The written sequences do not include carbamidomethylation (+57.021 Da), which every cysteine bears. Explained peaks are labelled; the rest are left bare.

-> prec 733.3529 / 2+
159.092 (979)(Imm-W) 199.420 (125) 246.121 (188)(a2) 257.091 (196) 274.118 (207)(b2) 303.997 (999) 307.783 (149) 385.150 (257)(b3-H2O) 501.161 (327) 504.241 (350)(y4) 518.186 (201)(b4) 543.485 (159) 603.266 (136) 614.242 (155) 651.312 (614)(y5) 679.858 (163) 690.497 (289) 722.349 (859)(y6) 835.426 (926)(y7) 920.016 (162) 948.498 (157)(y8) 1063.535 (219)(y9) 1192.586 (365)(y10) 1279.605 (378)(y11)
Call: WSEDILAFNQDK, probability 99%
PTMs: none | Molecular formula: C66H96N16O22 | Matched intensity: 67% | Backbone bonds with an ion: 8 of 11 | Protein match: Peroxiredoxin-6 (prdx6, Q6PBK9) | Residues: 81-92 | Neutral mass: 1464.691 Da | Order taken from the database: N9-K12

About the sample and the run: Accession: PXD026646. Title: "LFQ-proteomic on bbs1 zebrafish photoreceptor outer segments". organism=Danio rerio. Proteolysis was carried out with trypsin. Fragmentation: HCD; instrument: Q Exactive HF.